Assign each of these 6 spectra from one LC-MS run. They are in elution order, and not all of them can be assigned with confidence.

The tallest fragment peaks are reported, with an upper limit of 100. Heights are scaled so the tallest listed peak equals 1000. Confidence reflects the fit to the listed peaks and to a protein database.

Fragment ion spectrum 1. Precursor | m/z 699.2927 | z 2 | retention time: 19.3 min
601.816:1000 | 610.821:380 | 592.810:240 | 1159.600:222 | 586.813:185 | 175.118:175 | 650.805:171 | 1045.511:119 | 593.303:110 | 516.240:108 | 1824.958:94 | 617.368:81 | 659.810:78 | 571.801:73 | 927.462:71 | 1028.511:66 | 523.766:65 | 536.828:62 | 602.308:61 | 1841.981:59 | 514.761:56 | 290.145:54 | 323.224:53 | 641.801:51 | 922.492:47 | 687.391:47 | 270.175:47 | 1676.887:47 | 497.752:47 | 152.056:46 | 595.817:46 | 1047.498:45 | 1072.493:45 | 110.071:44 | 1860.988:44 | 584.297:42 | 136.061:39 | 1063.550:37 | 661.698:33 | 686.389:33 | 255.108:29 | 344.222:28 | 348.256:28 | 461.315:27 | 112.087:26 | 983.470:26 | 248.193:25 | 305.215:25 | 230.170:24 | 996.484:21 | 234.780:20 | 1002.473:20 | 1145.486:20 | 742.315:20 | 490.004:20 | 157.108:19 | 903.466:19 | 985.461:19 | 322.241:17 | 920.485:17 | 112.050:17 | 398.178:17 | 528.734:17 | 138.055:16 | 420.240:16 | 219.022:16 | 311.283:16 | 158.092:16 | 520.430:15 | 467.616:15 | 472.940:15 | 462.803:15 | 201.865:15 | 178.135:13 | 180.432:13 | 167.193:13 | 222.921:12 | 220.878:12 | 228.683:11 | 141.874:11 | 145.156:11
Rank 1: [TMTpro]-RSS[Phospho]S[Phospho]PEDR (45%); [TMTpro]-RS[Phospho]SS[Phospho]PEDR (40%)
The site of the modification is ambiguous.
Observed mass: 1396.571 Da
Interpreted peaks under the best match: 112.087: imm. R-NH3 | 157.108: y1-H2O | 158.092: y1-NH3 | 175.118: y1 | 290.145: y2 | 305.215: whole tag | 461.315: b1 | 516.240: y4 | 617.368: b3-H3PO4

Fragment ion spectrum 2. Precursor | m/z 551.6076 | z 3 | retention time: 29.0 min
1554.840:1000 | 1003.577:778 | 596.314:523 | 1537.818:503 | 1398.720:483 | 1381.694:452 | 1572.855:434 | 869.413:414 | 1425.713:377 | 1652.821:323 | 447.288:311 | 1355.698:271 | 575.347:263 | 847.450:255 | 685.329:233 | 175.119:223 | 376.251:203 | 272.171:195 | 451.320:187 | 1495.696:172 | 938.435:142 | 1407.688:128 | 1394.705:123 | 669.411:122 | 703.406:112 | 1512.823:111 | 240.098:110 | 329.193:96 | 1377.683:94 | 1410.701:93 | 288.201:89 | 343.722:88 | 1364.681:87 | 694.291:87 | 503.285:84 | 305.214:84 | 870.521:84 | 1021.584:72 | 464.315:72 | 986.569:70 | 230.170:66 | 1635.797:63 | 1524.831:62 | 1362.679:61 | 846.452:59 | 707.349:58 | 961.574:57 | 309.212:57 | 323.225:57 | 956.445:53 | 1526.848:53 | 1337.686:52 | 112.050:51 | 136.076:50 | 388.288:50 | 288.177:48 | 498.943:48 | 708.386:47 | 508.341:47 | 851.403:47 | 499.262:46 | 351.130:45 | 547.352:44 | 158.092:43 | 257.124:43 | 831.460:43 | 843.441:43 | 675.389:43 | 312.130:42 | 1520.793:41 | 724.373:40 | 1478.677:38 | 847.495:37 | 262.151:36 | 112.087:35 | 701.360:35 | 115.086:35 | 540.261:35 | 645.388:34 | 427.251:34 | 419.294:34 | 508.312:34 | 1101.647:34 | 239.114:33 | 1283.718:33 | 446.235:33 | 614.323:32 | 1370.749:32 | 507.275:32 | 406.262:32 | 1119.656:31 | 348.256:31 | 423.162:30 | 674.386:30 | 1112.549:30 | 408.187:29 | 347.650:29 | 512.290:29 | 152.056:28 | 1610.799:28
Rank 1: [TMTpro]-AAQQQQPSAS[Phospho]PR (70%); [TMTpro]-AAQQQQPS[Phospho]ASPR (25%)
The site of the modification is ambiguous.
Observed mass: 1651.801 Da
Interpreted peaks under the best match: 112.087: imm. R-NH3 | 158.092: y1-NH3 | 175.119: y1 | 272.171: y2 | 305.214: whole tag | 347.650: y6++ | 348.256: a1 | 376.251: b1 | 419.294: a2 | 447.288: b2 | 499.262: y5-H3PO4 | 547.352: a3 | 575.347: b3 | 596.314: y6-H3PO4 | 694.291: y6 | 703.406: b4 | 724.373: y7-H3PO4 | 831.460: b5

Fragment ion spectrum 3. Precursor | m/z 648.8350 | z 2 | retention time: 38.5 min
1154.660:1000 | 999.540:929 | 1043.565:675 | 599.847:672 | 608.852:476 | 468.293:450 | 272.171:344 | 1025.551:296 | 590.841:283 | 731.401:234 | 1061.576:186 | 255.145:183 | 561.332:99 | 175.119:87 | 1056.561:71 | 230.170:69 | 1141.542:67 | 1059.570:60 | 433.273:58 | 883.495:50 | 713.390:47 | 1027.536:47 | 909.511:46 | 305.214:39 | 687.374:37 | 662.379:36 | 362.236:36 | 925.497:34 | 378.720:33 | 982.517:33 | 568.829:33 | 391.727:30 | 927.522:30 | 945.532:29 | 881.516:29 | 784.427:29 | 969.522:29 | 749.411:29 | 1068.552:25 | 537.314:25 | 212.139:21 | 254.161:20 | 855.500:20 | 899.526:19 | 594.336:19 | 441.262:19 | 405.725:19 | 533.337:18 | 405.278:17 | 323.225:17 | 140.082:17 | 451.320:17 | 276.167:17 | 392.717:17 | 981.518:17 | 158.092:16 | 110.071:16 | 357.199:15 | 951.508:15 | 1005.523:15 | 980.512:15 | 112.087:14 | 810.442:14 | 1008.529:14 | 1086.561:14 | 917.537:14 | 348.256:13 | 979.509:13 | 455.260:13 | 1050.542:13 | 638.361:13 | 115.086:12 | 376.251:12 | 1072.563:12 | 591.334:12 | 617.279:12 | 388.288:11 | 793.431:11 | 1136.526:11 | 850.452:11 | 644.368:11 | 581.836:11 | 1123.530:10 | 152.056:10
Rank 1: [TMTpro]-GAQTS[Phospho]PVPR (99%)
Molecular formula: C46[13C]7H91N14[15N]2O19P
Theoretical neutral mass: 1295.6560 Da
Intensity explained: 32%
Observed mass: 1295.655 Da
Stretches of unproven order: P6-V7
Interpreted peaks: 112.087: imm. R-NH3 | 158.092: y1-NH3 | 175.119: y1 | 254.161: y2-H2O | 255.145: y2-NH3 | 272.171: y2 | 305.214: whole tag | 362.236: b1 | 405.278: a2 | 433.273: b2 | 468.293: y4 | 533.337: a3 | 537.314: y5-H3PO4 | 561.332: b3 | 599.847: p-H3PO4++ | 617.279: y5-H2O | 638.361: y6-H3PO4 | 644.368: b4-H2O | 662.379: b4 | 731.401: b5-H3PO4 | 927.522: b7-H3PO4

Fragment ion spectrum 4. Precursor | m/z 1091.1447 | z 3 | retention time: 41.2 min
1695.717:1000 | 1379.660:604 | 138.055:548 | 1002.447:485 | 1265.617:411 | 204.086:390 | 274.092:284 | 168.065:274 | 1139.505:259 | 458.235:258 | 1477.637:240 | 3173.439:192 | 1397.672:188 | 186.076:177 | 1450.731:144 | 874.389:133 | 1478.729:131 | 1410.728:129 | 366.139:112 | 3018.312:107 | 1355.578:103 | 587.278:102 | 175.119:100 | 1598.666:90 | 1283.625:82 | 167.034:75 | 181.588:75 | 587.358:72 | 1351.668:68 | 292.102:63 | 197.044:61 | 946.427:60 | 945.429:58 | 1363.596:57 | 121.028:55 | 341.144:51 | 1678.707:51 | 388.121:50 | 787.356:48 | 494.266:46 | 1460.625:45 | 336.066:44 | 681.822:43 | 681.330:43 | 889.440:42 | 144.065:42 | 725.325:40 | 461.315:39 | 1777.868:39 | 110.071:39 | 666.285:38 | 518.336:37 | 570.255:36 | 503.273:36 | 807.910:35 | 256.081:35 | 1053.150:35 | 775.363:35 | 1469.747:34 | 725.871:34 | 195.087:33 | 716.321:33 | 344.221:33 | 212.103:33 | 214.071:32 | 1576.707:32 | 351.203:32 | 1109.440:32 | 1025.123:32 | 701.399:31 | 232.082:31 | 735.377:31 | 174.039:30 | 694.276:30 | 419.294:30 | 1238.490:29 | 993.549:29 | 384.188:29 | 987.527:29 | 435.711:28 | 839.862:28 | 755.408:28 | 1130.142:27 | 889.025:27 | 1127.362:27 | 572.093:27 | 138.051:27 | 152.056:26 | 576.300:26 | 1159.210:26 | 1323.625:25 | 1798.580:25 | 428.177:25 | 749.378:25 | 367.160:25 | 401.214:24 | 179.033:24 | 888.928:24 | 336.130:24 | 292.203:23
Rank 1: [TMTpro]-RGS[Phospho]NASQYDNVPGGESEHGASAEEGPER (99%)
Molecular formula: C123[13C]7H201N40[15N]2O55P
Theoretical neutral mass: 3270.4136 Da
Intensity explained: 51%
Observed mass: 3270.412 Da
Stretches of unproven order: S3-A5, S6-D9, G13-E15, S16-E17, P26-E27
Interpreted peaks: 110.071: imm. H | 175.119: y1 | 195.087: HG internal | 212.103: PGG internal | 341.144: PGGE internal | 351.203: b4-H3PO4++ | 384.188: y3-NH3 | 401.214: y3 | 428.177: PGGES internal | 435.711: b5++ | 458.235: y4 | 461.315: b1 | 494.266: b7-H3PO4++ | 518.336: b2 | 570.255: y11++ | 587.278: y5 | 587.358: b3-H3PO4 | 701.399: b4-H3PO4 | 716.321: y6 | 787.356: y7 | 874.389: y8 | 945.429: y9 | 946.427: y9 isotope | 987.527: b7-H3PO4 | 1002.447: y10 | 1139.505: y11 | 1265.617: b9-H3PO4 | 1355.578: y13 | 1363.596: b9 | 1379.660: b10-H3PO4 | 1477.637: b10 | 1478.729: b11-H3PO4 | 1576.707: b11 | 1598.666: y16 | 1695.717: y17

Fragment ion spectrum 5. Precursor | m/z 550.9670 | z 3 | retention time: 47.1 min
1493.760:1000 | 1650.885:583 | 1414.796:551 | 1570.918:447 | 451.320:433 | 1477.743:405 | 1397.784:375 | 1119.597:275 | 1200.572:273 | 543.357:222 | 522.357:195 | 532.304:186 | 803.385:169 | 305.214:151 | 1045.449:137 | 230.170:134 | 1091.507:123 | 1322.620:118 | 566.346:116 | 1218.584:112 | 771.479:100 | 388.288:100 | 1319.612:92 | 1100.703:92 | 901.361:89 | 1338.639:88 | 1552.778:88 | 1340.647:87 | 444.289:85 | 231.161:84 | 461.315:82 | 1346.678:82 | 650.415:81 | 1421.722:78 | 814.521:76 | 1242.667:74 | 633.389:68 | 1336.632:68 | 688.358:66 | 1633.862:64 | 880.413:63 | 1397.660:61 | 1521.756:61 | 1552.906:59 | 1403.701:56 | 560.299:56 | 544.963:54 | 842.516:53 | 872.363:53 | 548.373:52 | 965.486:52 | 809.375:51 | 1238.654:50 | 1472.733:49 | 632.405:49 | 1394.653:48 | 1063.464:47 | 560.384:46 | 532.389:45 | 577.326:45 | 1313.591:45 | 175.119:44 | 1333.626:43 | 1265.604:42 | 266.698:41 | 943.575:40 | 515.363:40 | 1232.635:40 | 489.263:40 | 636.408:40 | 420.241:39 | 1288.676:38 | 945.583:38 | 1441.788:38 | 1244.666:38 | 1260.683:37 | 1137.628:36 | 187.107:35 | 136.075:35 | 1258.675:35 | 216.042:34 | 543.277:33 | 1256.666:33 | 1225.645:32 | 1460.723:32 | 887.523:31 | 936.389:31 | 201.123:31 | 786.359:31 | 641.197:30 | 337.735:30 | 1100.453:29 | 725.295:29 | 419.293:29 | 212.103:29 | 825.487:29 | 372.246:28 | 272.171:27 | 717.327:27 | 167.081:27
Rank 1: [TMTpro]-RVPNAY[Phospho]DK[TMTpro] (99%)
Molecular formula: C58[13C]14H118N15[15N]4O22P
Theoretical neutral mass: 1649.8788 Da
Intensity explained: 27%
Observed mass: 1649.879 Da
Stretches of unproven order: P3-N4
Interpreted peaks: 136.075: imm. Y | 216.042: imm. Y(ph) | 231.161: b1++ | 305.214: whole tag | 451.320: y1 | 461.315: b1 | 532.389: a2 | 543.277: b6++ | 543.357: b2-NH3 | 544.963: p-H2O+++ | 560.384: b2 | 566.346: y2 | 771.479: b4 | 809.375: y3 | 814.521: a5 | 825.487: b5-NH3 | 842.516: b5 | 880.413: y4 | 1091.507: y6 | 1200.572: b7 | 1650.885: p

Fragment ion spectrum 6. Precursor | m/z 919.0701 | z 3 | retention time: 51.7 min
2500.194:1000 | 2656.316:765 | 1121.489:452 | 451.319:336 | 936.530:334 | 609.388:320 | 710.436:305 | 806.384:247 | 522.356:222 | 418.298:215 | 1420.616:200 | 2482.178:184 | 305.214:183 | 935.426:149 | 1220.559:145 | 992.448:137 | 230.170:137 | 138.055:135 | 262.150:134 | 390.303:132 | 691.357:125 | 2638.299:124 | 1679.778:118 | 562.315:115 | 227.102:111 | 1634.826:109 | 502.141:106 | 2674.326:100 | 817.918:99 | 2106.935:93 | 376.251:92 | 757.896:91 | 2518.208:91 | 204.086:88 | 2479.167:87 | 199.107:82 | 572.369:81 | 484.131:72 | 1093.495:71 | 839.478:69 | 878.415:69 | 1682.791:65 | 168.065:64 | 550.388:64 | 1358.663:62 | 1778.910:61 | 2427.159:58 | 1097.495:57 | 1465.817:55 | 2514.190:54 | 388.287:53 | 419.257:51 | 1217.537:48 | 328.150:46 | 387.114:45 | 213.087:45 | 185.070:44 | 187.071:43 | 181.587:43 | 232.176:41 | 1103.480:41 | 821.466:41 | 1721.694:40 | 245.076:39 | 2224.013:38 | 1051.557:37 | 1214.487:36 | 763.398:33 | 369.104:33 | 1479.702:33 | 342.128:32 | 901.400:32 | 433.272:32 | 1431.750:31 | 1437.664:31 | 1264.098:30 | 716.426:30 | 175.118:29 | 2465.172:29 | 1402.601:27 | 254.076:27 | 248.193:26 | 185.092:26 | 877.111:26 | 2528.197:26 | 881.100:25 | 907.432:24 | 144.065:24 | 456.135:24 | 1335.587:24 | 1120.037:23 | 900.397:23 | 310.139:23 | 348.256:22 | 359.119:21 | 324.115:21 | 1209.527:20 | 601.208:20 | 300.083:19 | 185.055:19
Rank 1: [TMTpro]-AGEEDEGEVDSDS[Phospho]DPETSAK[TMTpro] (55%); [TMTpro]-AGEEDEGEVDS[Phospho]DSDPETSAK[TMTpro] (40%)
The site of the modification is ambiguous.
Observed mass: 2754.188 Da
Interpreted peaks under the best match: 305.214: whole tag | 310.139: PET-H2O internal | 328.150: PET internal | 342.128: DPE internal | 348.256: a1 | 376.251: b1 | 433.272: b2 | 451.319: y1 | 522.356: y2 | 562.315: b3 | 609.388: y3 | 691.357: b4 | 710.436: y4 | 806.384: b5 | 821.466: y5-H2O | 839.478: y5 | 907.432: a6 | 935.426: b6 | 936.530: y6 | 992.448: b7 | 1051.557: y7 | 1093.495: a8 | 1103.480: b8-H2O | 1121.489: b8 | 1220.559: b9 | 1335.587: b10 | 1402.601: y10-H2O | 1420.616: y10 | 1437.664: y11-H3PO4 | 1721.694: b14-H3PO4

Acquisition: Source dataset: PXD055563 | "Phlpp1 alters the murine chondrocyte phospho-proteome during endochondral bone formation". Organism(s): Mus musculus. Cell lysis in SDS/TEAB, S-trap trypsin digestion, TMTpro labelling, basic pH fractionation into 12 concatenated fractions; part analysed as total proteome, rest Fe-NTA phosphopeptide enriched; nanoLC C18 120 min gradient, Orbitrap Eclipse DDA. Enzymatic digestion was performed using trypsin.